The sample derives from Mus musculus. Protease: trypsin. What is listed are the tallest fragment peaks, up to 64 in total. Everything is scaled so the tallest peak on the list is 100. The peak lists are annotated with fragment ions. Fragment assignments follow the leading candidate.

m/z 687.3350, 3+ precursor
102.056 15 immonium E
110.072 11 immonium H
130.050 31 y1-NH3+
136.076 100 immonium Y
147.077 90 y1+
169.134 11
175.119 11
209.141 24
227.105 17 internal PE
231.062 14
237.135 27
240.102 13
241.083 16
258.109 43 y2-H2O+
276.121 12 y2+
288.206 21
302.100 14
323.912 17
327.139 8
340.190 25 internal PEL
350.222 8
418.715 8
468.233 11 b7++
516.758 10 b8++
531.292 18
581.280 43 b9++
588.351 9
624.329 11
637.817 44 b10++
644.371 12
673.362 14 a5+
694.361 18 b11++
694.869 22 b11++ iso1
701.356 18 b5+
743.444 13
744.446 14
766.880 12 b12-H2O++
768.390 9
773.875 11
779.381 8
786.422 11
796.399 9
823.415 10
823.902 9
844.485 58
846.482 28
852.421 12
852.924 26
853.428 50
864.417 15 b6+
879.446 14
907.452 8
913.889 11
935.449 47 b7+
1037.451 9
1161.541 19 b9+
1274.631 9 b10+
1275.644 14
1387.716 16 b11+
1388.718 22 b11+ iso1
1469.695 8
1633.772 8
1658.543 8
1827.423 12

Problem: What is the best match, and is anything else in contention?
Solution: RHPYFYAPELLYYAEQ
P(correct): 0.99
Competing matches: n/a

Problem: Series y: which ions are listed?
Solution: y1 and y2.

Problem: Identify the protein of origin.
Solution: Albumin (Alb, P07724), residues 169 to 184.

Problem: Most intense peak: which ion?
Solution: The peak at m/z 136.076 is the ion immonium Y, which here means the immonium ion of tyrosine.

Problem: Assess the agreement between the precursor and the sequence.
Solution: m/z (calc) = 687.3353; error = -0.4 ppm.